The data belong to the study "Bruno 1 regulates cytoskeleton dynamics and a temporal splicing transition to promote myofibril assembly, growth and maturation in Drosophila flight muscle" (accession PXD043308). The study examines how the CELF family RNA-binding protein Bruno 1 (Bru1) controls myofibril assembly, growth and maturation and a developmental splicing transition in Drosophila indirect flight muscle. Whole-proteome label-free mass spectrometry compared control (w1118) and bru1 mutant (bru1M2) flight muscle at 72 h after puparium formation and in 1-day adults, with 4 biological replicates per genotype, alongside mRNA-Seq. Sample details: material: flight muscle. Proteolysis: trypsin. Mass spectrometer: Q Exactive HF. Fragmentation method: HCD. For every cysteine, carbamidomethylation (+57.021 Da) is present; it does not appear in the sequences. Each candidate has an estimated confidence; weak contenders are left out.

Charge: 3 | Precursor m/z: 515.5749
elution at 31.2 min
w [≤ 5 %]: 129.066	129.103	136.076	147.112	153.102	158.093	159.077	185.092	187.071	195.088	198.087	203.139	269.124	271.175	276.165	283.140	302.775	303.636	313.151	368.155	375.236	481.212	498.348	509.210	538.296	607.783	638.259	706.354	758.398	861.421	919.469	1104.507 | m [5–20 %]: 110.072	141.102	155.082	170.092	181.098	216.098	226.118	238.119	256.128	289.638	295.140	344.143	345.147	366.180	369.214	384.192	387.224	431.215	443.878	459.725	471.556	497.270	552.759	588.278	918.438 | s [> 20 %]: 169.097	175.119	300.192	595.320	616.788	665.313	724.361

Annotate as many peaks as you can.
175.119 y1 | 276.165 y2 | 375.236 y3 | 538.296 y4 | 595.320 y5 | 724.361 y6 | 861.421 y7 | 431.215 y7^2 | 918.438 y8 | 459.725 y8^2 | 1104.507 y10 | 552.759 y10^2 | 588.278 y11^2 | 616.788 y12^2 | 665.313 y13^2 | 443.878 y13^3 | 216.098 b3 | 313.151 b4 | 158.093 y1-17 | 706.354 y6-18 | 607.783 y12-18^2 | 198.087 b3-18 | 295.140 b4-18 | 129.066 int. GA | 155.082 int. PG | 159.077 int. GT | 187.071 int. GE | 195.088 int. GH | 226.118 int. PGA | 238.119 int. GTP-18 | 256.128 int. GTP | 283.140 int. PGAG | 110.072 H immonium | 136.076 Y immonium

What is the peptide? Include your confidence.
GGTPGAGEGHEGYVTR (confidence 0.99)